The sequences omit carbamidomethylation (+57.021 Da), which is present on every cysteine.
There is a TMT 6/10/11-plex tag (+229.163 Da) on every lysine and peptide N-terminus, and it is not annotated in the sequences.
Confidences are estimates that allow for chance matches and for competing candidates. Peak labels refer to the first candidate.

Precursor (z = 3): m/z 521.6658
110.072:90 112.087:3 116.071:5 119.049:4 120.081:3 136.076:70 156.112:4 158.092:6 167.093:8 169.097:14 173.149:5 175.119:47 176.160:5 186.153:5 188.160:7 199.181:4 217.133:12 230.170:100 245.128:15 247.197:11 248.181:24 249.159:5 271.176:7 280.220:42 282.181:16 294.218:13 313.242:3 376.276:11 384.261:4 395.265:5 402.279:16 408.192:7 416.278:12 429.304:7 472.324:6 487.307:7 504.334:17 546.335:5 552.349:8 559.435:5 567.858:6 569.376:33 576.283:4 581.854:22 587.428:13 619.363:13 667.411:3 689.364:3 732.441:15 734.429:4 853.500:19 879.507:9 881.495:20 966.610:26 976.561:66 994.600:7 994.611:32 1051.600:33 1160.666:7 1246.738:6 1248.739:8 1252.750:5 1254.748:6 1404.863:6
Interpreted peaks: {"y1+ +R": 175.119, "y4+ +ALI": 472.324, "y5+ +P": 569.376, "y6+ +Y": 732.441, "y7+ +F": 879.507, "y8+ +P": 976.561, "b1+ +K": 587.428, "b1++": 294.218, "b3++ +PF": 416.278, "b4+ +Y": 994.611, "b5++ +P": 546.335, "b6++ +A": 581.854, "y1-NH3+": 158.092, "y2-NH3+": 271.176, "y3-NH3+": 384.261, "y5-NH3+": 552.349, "a1+": 559.435, "PAL internal": 282.181, "PALI internal": 395.265, "PFY internal": 408.192, "PFYPA internal": 576.283, "PFYPAL internal": 689.364, "Imm-R-NH3": 112.087, "Imm-F": 120.081, "Imm-Y": 136.076, "cleaved tag": 230.170}
Best hit: KPFYPALIR
How sure: 0.99
Modifications: only the fixed ones
Calculated mass: 1561.9750 Da
Precursor error: +0.4 ppm
Share of listed intensity explained: 51%
Bonds covered: 7 of 8
Organism: Homo sapiens
Measured neutral mass: 1561.976 Da

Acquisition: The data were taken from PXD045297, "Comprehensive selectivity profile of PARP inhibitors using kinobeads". The sample comes from Homo sapiens. Cleavage enzyme: trypsin.